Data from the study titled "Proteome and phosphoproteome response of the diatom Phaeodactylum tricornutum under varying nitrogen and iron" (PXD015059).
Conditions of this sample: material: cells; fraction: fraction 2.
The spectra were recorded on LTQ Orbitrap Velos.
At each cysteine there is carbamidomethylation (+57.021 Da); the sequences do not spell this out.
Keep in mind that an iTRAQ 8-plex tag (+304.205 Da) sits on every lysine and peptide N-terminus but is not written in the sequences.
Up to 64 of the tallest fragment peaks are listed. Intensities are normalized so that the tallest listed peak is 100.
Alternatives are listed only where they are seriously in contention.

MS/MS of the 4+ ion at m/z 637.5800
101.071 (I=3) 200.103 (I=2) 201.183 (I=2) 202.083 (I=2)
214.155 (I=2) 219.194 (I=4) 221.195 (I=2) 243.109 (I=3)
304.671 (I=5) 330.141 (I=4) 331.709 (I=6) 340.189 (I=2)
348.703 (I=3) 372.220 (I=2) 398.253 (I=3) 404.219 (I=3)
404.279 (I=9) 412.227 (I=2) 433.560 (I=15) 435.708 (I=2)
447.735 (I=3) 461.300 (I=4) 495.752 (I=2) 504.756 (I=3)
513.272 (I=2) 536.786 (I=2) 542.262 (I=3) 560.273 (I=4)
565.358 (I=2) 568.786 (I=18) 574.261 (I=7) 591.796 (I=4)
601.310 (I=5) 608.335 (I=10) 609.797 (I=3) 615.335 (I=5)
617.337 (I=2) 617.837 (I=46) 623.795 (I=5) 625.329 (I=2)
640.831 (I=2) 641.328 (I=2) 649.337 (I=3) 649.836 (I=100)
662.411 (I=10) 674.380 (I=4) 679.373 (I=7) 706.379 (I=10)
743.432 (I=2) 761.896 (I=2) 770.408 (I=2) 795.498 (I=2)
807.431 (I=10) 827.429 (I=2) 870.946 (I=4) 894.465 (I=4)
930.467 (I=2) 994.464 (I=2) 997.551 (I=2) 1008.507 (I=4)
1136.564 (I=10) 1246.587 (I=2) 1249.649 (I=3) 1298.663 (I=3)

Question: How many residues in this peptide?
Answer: Length: 18 residues.

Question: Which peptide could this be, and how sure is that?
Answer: VGM[Oxidation]AQSNQIPGM[Oxidation]SDSTKR
Reliability: confident
Competing matches: none

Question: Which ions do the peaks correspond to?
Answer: y4 = 795.498; y4++ = 398.253; y6 = 997.551; y8++ = 601.310; y9 = 1298.663; y9++ = 649.836; y9+++ = 433.560; y10++ = 706.379; y11++ = 770.408; y12++ = 827.429; y13++ = 870.946; b1 = 404.279; b2 = 461.300; b3 = 608.335; b4 = 679.373; b5 = 807.431; b6 = 894.465; b7 = 1008.507; b8 = 1136.564; b9 = 1249.649; y9-CH4SO++ = 617.837; y9-H2O++ = 640.831; y9-NH3++ = 641.328; y10-CH4SO++ = 674.380; y11-NH3++ = 761.896; b5-CH4SO = 743.432; int AQ = 200.103; int SN = 202.083; int NQ = 243.109; int QSN = 330.141; imm. Q = 101.071

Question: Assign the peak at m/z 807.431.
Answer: That's b5 at m/z 807.431, in other words the first 5 residues (VGMAQ), charge 1+.